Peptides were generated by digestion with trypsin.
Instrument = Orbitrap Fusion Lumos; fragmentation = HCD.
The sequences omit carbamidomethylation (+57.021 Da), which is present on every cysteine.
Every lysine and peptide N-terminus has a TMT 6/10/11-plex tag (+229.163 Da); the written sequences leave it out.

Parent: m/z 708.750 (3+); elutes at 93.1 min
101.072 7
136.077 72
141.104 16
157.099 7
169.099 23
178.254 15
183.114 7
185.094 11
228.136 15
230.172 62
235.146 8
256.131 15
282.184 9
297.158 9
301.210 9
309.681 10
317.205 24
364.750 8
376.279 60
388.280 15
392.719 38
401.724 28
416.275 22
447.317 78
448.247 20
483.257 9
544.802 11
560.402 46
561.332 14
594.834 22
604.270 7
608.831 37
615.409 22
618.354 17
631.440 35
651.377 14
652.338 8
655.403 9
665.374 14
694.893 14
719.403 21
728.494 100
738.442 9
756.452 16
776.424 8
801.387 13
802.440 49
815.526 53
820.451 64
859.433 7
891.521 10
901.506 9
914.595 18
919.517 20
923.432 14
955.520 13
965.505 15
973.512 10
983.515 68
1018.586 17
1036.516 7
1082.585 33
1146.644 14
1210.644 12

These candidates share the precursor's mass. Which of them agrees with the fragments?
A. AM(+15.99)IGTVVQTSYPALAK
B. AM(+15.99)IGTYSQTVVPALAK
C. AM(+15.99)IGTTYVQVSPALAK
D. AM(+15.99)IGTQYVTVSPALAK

Answer: C

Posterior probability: 0.99
Assigned peaks: {"imm. Q": 101.072, "imm. Y": 136.077, "internal PA-CO": 141.104, "internal SP-CO": 157.099, "internal PA": 169.099, "internal SP": 185.094, "internal VQ": 228.136, "tag ion": 230.172, "internal SPA": 256.131, "internal PAL": 282.184, "b1": 301.210, "y5 2+": 364.750, "y1": 376.279, "y2": 447.317, "b2": 448.247, "y3": 560.402, "b3": 561.332, "b4": 618.354, "y4": 631.440, "b5-CH4SO": 655.403, "b5": 719.403, "y5": 728.494, "b6-CH4SO": 756.452, "b6-H2O": 802.440, "y6": 815.526, "b6": 820.451, "y7": 914.595, "b7-CH4SO": 919.517, "a7": 955.520, "b7-H2O": 965.505, "b7": 983.515, "b8-CH4SO": 1018.586, "b8": 1082.585, "b9-CH4SO": 1146.644, "b9": 1210.644}